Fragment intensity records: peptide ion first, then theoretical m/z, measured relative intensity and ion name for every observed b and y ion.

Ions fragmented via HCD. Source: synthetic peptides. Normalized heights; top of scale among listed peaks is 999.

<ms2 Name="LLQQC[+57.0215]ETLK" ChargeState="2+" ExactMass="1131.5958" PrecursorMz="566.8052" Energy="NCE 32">
<mz>906.435 227.175 778.376 650.318 147.113 361.245 490.287 260.197 453.721 1019.519 510.263 355.234 325.663 389.692 483.293 873.413</mz>
<rel>999 739 714 636 415 402 260 234 234 221 169 156 52 26 26 13</rel>
<label>"y7" "b2" "y6" "y5" "y1" "y3" "y4" "y2" "y7^2" "y8" "y8^2" "b3" "y5^2" "y6^2" "b4" "b7"</label>
</ms2>

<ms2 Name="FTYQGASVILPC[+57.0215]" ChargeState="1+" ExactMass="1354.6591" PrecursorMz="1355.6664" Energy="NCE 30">
<mz>276.101 540.245 967.488 668.304 389.185 854.404 755.336</mz>
<rel>999 340 270 250 230 200 190</rel>
<label>"y2" "b4" "b9" "b6" "y3" "b8" "b7"</label>
</ms2>

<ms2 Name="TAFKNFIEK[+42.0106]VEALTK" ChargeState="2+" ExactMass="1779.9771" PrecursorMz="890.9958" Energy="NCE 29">
<mz>1333.736 959.541 248.160 1072.625 1220.667 1219.693 731.419 804.953 562.298 561.324 432.282 173.092 660.393 709.367 320.160 830.498 361.245 822.451 448.255 147.113 1121.599 1461.831 710.877 610.837 840.472 951.493 1349.710</mz>
<rel>999 719 619 569 500 490 480 460 450 440 420 310 290 280 260 250 220 220 190 150 150 140 90 70 70 70 60</rel>
<label>"y11" "y8" "y2" "y9" "b10" "y10" "y12^2" "y13^2" "b5" "y5" "y4" "b2" "y6" "b6" "b3" "y7" "y3" "b7" "b4" "y1" "b9" "y12" "b12^2" "b10^2" "y14^2" "b8" "b11"</label>
</ms2>

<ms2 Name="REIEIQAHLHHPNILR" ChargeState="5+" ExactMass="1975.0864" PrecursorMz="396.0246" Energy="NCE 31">
<mz>612.383 286.151 399.235 306.695 528.278 515.330 749.442 604.344 886.501 375.224 500.296 568.825 175.119 443.754 401.287 379.553 288.203 483.613 668.373 999.585 403.232 445.918 641.362</mz>
<rel>999 939 539 390 300 260 260 250 200 190 180 160 150 120 90 80 70 60 60 50 40 20 10</rel>
<label>"y5" "b2" "b3" "y5^2" "b4" "y4" "y6" "y10^2" "y7" "y6^2" "y8^2" "y9^2" "y1" "y7^2" "y3" "y9^3" "y2" "y12^3" "y11^2" "y8" "y10^3" "y11^3" "b5"</label>
</ms2>

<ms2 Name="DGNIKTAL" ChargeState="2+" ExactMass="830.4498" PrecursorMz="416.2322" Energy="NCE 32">
<mz>132.102 432.282 287.099 173.056 545.366 629.325 203.139 400.183 700.362 304.187 659.409 716.430</mz>
<rel>999 599 559 410 200 200 170 130 100 90 50 20</rel>
<label>"y1" "y4" "b3" "b2" "y5" "b6" "y2" "b4" "b7" "y3" "y6" "y7"</label>
</ms2>

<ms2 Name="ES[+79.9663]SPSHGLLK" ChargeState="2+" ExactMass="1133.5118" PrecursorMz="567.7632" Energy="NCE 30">
<mz>147.113 376.227 751.446 430.302 260.197 654.393 419.743 838.478 373.281 297.048 384.080</mz>
<rel>999 949 859 480 400 310 170 130 60 30 30</rel>
<label>"y1" "y7^2" "y7" "y4" "y2" "y6" "y8^2" "y8" "y3" "b2" "b3"</label>
</ms2>

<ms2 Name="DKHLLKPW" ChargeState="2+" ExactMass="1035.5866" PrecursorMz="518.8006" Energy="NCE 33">
<mz>302.150 397.240 494.272 607.356 430.245 793.472 205.097 244.129 461.287 656.413 543.329 381.188 416.756 735.451 368.229</mz>
<rel>999 839 190 160 150 140 130 130 130 130 120 90 70 70 10</rel>
<label>"y2" "y6^2" "b4" "b5" "y3" "y6" "y1" "b2" "y7^2" "y5" "y4" "b3" "b7^2" "b6" "b6^2"</label>
</ms2>

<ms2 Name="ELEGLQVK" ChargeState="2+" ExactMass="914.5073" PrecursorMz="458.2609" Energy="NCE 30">
<mz>544.345 673.388 246.181 147.113 374.240 243.134 487.324 786.472 542.282 244.166 337.198 393.740</mz>
<rel>999 799 340 270 260 130 120 50 20 10 10 10</rel>
<label>"y5" "y6" "y2" "y1" "y3" "b2" "y4" "y7" "b5" "y4^2" "y6^2" "y7^2"</label>
</ms2>

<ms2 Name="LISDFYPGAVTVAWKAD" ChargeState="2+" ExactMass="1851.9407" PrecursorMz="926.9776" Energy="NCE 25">
<mz>1114.589 1277.652 739.366 333.177 590.293 227.175 576.303 790.409 1626.780 519.256 429.234 557.798 314.207 639.330 1017.536 1424.721 689.362 889.478 1063.546 860.459 870.436 964.477 1164.594 1334.699 1520.778 1539.748 813.894 836.419 1263.662</mz>
<rel>999 220 210 200 160 130 110 110 100 90 80 60 50 50 50 50 40 40 40 30 30 30 30 30 30 30 20 20 20</rel>
<label>"y11" "y12" "b6" "y3" "y5" "b2" "b5" "y7" "y15" "y4" "b4" "y11^2" "b3" "y12^2" "y10" "y13" "y6" "y8" "b10" "b16^2" "y16^2" "b9" "b11" "b13" "b14" "y14" "y15^2" "b7" "b12"</label>
</ms2>

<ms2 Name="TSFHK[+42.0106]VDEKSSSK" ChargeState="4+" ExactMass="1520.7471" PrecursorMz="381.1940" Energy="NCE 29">
<mz>408.209 593.807 396.207 525.277 474.240 333.177 161.092 147.113 445.230 234.145 321.177 780.373 536.304 879.442 189.087 390.690 665.346 268.656 1049.547 440.225 643.320 667.341</mz>
<rel>999 899 480 450 420 390 350 340 330 300 290 250 200 180 160 150 130 100 80 70 30 30</rel>
<label>"y4" "y10^2" "y10^3" "y9^2" "y12^3" "y6^2" "y3^2" "y1" "y11^3" "y2" "y3" "y7" "y5" "y8" "b2" "y7^2" "y6" "y5^2" "y9" "y8^2" "b5" "y11^2"</label>
</ms2>